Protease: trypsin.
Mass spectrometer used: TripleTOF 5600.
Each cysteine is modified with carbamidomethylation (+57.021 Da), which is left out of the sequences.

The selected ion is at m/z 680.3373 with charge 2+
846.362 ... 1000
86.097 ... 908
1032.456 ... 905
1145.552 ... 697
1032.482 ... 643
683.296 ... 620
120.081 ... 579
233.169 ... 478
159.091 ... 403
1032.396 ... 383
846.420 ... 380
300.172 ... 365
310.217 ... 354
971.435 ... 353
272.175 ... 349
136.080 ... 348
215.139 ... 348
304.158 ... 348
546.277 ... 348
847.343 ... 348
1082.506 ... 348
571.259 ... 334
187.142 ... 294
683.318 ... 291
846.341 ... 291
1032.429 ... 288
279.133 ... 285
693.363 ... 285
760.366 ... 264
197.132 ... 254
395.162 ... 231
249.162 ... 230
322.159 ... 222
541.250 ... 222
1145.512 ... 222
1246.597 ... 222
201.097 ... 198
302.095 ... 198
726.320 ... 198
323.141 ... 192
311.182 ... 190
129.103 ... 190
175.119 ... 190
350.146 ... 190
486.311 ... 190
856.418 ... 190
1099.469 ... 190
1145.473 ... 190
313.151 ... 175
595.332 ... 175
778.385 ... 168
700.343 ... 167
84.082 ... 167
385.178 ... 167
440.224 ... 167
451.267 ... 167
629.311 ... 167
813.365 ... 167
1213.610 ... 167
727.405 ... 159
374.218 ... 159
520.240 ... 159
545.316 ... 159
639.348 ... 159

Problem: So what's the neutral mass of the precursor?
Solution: Multiplying (m/z − 1.00728) by 2 gives a neutral mass of 1358.660 Da.

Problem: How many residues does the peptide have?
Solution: 10 residues long.

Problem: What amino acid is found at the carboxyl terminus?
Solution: R, that is, arginine.

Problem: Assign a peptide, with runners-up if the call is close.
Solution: LTLWYYSEER 99%

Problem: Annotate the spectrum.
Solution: 175.119 is y(1), 304.158 is y(2), 520.240 is y(4), 683.296 is y(5), 846.362 is y(6), 1032.429 is y(7), 1145.512 is y(8), 1246.597 is y(9), 215.139 is b(2), 197.132 is b(2)-H2O, 310.217 is b(3)-H2O, 187.142 is a(2), 86.097 is imm. L/I, 159.091 is imm. W

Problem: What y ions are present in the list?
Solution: y1, y2, y4, y5, y6, y7, y8 and y9.

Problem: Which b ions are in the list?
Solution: b2.

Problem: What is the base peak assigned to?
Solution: The peak at m/z 846.362 is the ion y(6), which here means the last 6 residues (YYSEER), charge 1+.

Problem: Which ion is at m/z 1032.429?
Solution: m/z 1032.429, ion y(7), the last 7 residues (WYYSEER), charge 1+.